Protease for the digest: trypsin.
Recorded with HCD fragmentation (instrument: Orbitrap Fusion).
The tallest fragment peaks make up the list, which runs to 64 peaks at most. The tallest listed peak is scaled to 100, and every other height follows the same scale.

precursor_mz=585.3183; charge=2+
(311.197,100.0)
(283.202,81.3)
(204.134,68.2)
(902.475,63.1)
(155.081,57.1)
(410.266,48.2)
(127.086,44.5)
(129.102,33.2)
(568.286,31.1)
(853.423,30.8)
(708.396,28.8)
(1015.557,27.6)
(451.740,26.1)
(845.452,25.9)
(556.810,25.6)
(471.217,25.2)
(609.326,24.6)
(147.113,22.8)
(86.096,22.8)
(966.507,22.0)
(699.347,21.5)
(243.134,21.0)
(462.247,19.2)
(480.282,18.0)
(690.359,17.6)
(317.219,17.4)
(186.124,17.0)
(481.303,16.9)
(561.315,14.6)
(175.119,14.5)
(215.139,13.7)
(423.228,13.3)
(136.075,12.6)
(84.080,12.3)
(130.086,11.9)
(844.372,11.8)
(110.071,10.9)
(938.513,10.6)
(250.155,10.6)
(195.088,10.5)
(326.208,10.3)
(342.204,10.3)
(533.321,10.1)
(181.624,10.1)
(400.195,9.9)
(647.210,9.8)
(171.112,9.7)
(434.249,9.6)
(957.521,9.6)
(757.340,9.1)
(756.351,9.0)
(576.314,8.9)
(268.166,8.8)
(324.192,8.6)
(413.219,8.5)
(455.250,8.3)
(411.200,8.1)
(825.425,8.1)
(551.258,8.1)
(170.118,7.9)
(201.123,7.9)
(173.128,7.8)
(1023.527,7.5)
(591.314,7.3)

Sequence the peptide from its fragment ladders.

With m/z 585.3183 and charge 2+, the precursor has a neutral mass of 1168.622 Da.

y ions read from the C-terminal end; the starting point is water plus a proton (19.018):
y1 147.113: +128.095 = K
y2 204.134: +57.021 = G
y3 317.219: +113.085 = L/I
y4 480.282: +163.063 = Y
y5 609.326: +129.044 = E
y6 708.396: +99.070 = V
y7 845.452: +137.056 = H
y8 902.475: +57.023 = G
y9 1015.557: +113.082 = L/I
The gap from the last y ion to the whole peptide (MH+) is 154.07, which corresponds to a mass that would fit G + P

Here is the b series, read from the N-terminus and starting from a proton (1.007):
b2 155.081: +154.074 = a mass that would fit G + P
b3 268.166: +113.085 = L/I
b5 462.247: +194.081 = a mass that would fit G + H
b6 561.315: +99.068 = V
b7 690.359: +129.044 = E
b8 853.423: +163.064 = Y
b9 966.507: +113.084 = L/I
b10 1023.527: +57.020 = G
From the last b ion to the whole peptide (MH+ - H2O): 128.09 = K

From these steps alone: {154.074}LGHVEYLGK. L stands for leucine or isoleucine, which have the same mass.

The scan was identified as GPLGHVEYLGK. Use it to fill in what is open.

- GP: calculated 154.074, observed 154.074
Its calculated mass is 1168.624 Da, and the precursor gives 1168.622.

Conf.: 99%
Fragment annotation:
ion	m/z
y2	204.134
y8	902.475
b2	155.081
a2	127.086
y1-18	129.102
b8	853.423
y6	708.396
y9	1015.557
y8^2	451.740
y7	845.452
y10^2	556.810
y5	609.326
y1	147.113
imm. L/I	86.096
b9	966.507
b5	462.247
y4	480.282
b7	690.359
y3	317.219
y2-18	186.124
b6	561.315
y7^2	423.228
imm. Y	136.075
imm. K-17	84.080
y1-17	130.086
imm. H	110.071
a9	938.513
b3-18	250.155
internal GH	195.088
a6	533.321
internal LG	171.112
a5	434.249
parent-18^2	576.314
b3	268.166
a8	825.425
b10	1023.527
y5-18	591.314